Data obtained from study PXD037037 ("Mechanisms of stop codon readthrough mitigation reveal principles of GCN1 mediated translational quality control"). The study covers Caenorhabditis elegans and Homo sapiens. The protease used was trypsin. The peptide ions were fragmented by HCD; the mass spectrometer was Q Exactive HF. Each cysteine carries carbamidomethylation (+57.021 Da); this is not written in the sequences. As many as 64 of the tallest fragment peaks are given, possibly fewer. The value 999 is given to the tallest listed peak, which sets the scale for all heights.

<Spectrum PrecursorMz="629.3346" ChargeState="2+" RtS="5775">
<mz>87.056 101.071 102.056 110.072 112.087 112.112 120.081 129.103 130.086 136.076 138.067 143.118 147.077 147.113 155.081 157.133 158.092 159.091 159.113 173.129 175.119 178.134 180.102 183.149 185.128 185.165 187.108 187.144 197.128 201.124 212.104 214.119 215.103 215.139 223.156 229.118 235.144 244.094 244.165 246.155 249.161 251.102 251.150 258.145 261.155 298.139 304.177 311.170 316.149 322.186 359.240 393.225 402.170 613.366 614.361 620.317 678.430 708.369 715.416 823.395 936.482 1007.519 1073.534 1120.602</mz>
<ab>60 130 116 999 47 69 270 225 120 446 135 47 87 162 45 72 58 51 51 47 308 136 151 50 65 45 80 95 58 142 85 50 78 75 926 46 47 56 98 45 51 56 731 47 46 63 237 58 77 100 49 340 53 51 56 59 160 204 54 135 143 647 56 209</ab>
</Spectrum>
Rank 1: HLALDTVDFAR
Est. probability: 0.99
PTMs: none
Formula: C56H88N16O17
Explained intensity: 64%
Backbone bonds with an ion: 8 of 10
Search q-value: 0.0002
From protein: RNA helicase (CELE_Y94H6A.5, Q688Z3)
Taxon: Caenorhabditis elegans
Observed mass: 1256.655 Da
Residues the ladder does not order: T6-D8
Fragment matches: imm H = 110.072; imm R-17 = 112.087; imm F = 120.081; int(LA-28) = 157.133; y1-17 = 158.092; int(TV-28) = 173.129; y1 = 175.119; int(LA) = 185.128; int(VD-28) = 187.108; int(TV) = 201.124; int(VD) = 215.103; a2 = 223.156; int(LD) = 229.118; y2 = 246.155; b2 = 251.150; int(DTV-18) = 298.139; b3-18 = 304.177; int(DTV) = 316.149; b3 = 322.186; y3 = 393.225; y6 = 708.369; y7 = 823.395; y8 = 936.482; y9 = 1007.519; y10 = 1120.602